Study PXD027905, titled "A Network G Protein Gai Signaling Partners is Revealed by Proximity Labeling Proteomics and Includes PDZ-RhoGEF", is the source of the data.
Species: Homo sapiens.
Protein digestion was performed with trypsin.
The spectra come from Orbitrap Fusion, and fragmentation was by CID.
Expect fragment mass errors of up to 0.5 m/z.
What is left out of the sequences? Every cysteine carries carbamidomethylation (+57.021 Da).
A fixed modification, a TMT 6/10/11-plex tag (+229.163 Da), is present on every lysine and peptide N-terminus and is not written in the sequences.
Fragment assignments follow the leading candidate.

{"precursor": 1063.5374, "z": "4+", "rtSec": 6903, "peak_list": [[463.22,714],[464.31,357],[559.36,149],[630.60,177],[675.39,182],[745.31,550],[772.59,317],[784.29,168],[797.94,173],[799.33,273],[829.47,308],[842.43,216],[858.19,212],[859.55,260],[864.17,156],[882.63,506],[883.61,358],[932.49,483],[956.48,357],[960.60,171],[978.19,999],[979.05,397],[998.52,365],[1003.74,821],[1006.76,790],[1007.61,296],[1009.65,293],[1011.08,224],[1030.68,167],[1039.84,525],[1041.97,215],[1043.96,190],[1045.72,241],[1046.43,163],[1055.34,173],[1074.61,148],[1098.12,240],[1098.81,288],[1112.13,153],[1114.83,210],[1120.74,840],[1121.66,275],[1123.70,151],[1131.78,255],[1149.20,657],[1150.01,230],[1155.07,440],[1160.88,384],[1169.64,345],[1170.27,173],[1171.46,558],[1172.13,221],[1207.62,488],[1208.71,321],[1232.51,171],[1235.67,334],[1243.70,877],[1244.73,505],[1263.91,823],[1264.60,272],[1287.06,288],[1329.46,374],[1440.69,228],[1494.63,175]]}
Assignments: 463.22 = y2, 675.39 = y4, 772.59 = y5, 859.55 = y6, 960.60 = y7, 1243.70 = y10, 829.47 = y12²⁺, 978.19 = y15²⁺, 1171.46 = y19²⁺, 1329.46 = y22²⁺, 932.49 = y23³⁺, 1169.64 = y29³⁺, 559.36 = b3, 745.31 = b5, 1207.62 = b9, 797.94 = b12²⁺, 1149.20 = b19²⁺, 1003.74 = b24³⁺, 1098.12 = b27³⁺, 1160.88 = b29³⁺, 1263.91 = b32³⁺, 842.43 = y6-NH3, 1074.61 = b8-H2O, 1006.76 = b16²⁺ or y16²⁺, 1120.74 = y18²⁺ or b18²⁺, 1208.71 = b9 M+1, 1244.73 = y10 M+1
Match: EAEADLSFDSYHSTQTDLGPSLGKPGETSPPDSK [confident]
Mods: only the fixed ones
Calculated monoisotopic mass: 4250.1111 Da
Mass error: +2.2 ppm
Bond coverage: 14 of 33
Neutral mass: 4250.120 Da